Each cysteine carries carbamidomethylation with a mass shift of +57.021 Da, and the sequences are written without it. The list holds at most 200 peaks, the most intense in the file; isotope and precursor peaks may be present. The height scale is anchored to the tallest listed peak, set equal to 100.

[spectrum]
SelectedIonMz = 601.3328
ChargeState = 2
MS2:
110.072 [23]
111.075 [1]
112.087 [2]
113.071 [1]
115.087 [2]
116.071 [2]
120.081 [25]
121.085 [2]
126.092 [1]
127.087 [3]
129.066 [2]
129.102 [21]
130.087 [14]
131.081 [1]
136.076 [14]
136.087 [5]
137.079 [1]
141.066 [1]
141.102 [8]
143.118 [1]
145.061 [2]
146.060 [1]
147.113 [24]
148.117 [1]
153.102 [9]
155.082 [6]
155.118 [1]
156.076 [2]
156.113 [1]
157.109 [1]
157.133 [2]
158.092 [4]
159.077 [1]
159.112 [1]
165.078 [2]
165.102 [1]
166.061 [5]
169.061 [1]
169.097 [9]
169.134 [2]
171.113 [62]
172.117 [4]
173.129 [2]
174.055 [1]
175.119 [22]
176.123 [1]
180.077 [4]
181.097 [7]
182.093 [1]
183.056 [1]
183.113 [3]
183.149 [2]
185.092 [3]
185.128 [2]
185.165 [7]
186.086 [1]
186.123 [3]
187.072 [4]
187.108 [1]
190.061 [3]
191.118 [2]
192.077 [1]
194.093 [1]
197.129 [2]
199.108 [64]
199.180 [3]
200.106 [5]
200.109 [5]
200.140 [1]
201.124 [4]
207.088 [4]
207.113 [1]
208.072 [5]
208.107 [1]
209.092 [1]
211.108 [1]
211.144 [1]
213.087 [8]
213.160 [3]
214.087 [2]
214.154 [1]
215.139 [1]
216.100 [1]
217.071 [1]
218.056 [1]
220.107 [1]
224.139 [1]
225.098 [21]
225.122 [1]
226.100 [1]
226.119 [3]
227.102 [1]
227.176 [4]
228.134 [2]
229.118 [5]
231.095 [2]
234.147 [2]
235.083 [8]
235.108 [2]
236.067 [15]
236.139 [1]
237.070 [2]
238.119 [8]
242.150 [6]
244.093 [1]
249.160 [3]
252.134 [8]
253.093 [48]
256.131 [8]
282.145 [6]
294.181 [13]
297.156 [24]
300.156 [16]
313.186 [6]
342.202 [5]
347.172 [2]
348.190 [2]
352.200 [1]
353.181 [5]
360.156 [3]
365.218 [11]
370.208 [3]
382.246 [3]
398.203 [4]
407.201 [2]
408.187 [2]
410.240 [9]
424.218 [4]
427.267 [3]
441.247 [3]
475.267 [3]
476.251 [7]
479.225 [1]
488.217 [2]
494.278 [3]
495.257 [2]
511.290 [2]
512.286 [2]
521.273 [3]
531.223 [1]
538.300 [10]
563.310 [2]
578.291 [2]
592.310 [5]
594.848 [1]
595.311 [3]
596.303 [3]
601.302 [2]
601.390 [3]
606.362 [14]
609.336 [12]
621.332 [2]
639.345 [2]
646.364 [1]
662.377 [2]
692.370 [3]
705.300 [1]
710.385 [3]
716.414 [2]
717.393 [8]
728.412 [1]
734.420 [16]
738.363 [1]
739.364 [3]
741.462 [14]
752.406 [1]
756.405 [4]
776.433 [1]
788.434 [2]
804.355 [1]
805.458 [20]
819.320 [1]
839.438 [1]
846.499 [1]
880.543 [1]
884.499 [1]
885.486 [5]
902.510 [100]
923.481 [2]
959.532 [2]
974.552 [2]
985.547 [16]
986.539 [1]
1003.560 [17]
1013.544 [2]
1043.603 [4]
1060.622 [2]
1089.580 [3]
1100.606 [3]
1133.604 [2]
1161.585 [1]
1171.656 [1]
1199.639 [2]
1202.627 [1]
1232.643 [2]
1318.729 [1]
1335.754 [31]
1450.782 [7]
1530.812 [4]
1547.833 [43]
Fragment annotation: 147.113 [y1] | 294.181 [y2] | 365.218 [y3] | 606.362 [y5] | 734.420 [y6] | 805.458 [y7] | 902.510 [y8] | 1003.560 [y9] | 1100.606 [y10] | 199.108 [b2] | 300.156 [b3] | 596.303 [b6] | 129.102 [y1-H2O] | 130.087 [y1-NH3] | 348.190 [y3-NH3] | 475.267 [y4-H2O] | 476.251 [y4-NH3] | 717.393 [y6-NH3] | 788.434 [y7-NH3] | 885.486 [y8-NH3] | 985.547 [y9-H2O] | 181.097 [b2-H2O] | 282.145 [b3-H2O] | 578.291 [b6-H2O] | 171.113 [a2] | 141.102 [int PA-CO] | 169.097 [int PA] | 214.154 [int QL-CO] | 242.150 [int QL] | 297.156 [int PAQ] | 313.186 [int AQL] | 347.172 [int QAF] | 370.208 [int QLQ] | 398.203 [int TPAQ] | 410.240 [int PAQL] | 441.247 [int AQLQ] | 495.257 [int PTPAQ] | 538.300 [int PAQLQ] | 609.336 [int PAQLQA] | 120.081 [immonium F] | 121.085 [immonium F iso1] | 148.117 [y1 iso1] | 172.117 [a2 iso1] | 200.109 [b2 iso1]
Candidates: {"TPTPAQLQAFK": "confident"}
Chemical formula: C55H88N14O16; Theoretical neutral mass: 1200.6503 Da; Precursor mass error: +0.6 ppm; Bonds covered: 9 of 10; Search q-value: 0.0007; Residues the ladder does not order: L7-Q8

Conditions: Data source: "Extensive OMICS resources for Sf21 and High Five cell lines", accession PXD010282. Organisms in this study: Spodoptera frugiperda and Trichoplusia ni. Experimental condition: strain: Sf21; material: cells; extract: tryptic peptides, high pH reversed-phase prefractionated; method: MaxQuant Andromeda peak list, HCD FTMS. The enzyme used for digestion was trypsin. Note that fragments of known charge are reported as if singly charged.